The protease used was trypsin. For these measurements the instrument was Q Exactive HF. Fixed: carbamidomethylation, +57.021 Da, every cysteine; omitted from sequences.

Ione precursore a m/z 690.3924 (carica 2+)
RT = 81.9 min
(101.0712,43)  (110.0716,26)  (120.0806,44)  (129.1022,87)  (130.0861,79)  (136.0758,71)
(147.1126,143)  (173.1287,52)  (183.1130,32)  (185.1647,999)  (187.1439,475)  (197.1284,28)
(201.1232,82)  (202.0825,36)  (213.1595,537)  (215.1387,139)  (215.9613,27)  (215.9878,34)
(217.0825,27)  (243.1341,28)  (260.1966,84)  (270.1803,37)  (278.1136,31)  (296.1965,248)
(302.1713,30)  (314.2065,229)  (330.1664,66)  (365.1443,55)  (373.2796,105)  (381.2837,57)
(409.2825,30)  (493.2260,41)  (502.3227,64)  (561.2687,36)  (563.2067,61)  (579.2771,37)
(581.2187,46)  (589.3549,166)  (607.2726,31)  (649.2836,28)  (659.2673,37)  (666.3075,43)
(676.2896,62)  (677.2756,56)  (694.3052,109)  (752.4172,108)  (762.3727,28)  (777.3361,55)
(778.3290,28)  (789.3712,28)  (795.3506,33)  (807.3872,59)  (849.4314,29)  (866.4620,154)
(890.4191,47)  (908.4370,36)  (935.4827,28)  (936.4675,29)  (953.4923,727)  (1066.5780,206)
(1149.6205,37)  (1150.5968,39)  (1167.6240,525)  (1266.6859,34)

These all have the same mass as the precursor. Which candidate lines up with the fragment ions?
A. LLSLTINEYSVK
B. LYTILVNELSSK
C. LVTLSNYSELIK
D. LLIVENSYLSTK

Option C. b and y ions that find a matching peak: 5 for A, 2 for B, 13 for C and 2 for D.

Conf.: very high, 99%
Labelled peaks:
  129.1022 y1-H2O
  130.0861 y1-NH3
  136.0758 Imm-Y
  147.1126 y1
  173.1287 internal VT-CO
  183.1130 internal VT-H2O
  185.1647 a2
  187.1439 internal TL-CO
  197.1284 internal TL-H2O
  201.1232 internal VT
  202.0825 internal SN
  213.1595 b2
  215.1387 internal TL
  217.0825 internal SE
  243.1341 internal EL
  260.1966 y2
  278.1136 internal NY
  296.1965 b3-H2O
  302.1713 internal TLS
  314.2065 b3
  330.1664 internal SEL
  365.1443 internal SNY
  373.2796 y3
  409.2825 b4-H2O
  493.2260 internal YSEL
  502.3227 y4
  589.3549 y5
  752.4172 y6
  849.4314 y7-NH3
  866.4620 y7
  935.4827 y8-H2O
  936.4675 y8-NH3
  953.4923 y8
  1066.5780 y9
  1149.6205 y10-H2O
  1150.5968 y10-NH3
  1167.6240 y10
  1266.6859 y11